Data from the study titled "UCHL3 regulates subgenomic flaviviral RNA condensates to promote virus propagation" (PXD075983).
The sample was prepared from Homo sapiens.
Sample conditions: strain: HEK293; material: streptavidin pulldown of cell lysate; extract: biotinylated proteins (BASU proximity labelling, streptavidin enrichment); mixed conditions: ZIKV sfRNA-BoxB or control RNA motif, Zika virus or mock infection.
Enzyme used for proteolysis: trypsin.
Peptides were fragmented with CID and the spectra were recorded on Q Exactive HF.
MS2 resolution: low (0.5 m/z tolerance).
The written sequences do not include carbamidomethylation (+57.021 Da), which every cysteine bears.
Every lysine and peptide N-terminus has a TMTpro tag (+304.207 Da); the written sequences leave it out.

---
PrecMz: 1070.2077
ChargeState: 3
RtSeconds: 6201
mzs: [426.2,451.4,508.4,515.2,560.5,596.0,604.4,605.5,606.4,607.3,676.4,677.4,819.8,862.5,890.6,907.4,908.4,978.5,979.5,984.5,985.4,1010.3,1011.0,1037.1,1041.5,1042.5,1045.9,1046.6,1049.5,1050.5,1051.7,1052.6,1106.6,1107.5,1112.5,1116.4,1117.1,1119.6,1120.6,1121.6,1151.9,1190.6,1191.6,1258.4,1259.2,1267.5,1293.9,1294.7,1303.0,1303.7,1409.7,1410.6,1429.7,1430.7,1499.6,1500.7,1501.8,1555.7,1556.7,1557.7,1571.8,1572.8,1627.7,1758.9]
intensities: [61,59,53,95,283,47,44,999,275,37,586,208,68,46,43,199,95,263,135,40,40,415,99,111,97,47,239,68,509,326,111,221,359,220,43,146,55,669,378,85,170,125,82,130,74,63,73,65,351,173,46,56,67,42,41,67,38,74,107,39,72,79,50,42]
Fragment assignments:
451.4	y1 +K
508.4	y2 +G
605.5	y3 +P
676.4	y4 +A
862.5	y6 +SV
1119.6	y8 +PC
560.5	y8++
1190.6	y9 +A
596.0	y9++
890.6	y15++
1116.4	y20++
1151.9	y21++ +A
907.4	b6
978.5	b7 +A
1049.5	b8 +A
1106.6	b9 +G
1429.7	b12 +PPE
1500.7	b13 +A
1571.8	b14 +A
1010.3	b18++
1045.9	b19++ +A
1303.0	b24++
1258.4	b23-H2O++
606.4	y3 M+1
677.4	y4 M+1
908.4	b6 M+1
979.5	b7 M+1
1050.5	b8 M+1
1107.5	b9 M+1
1120.6	y8 M+1
1191.6	y9 M+1
1430.7	b12 M+1
1501.8	b13 M+1
1572.8	b14 M+1
Top candidate: TEDSGLAAGPPEAAGENFAPCSVAPGK 0.99
Formula: C126[13C]14H220N32[15N]4O47S
Theoretical neutral mass: 3207.6003 Da
Explained intensity: 78%
Source protein: FLYWCH family member 2 (FLYWCH2, Q96CP2)
Residues: 112-138
Protein's organism: Homo sapiens
Precursor neutral mass: 3207.601 Da
Order taken from the database: T1-L6, P10-E12, G15-F18, P20-C21, S22-V23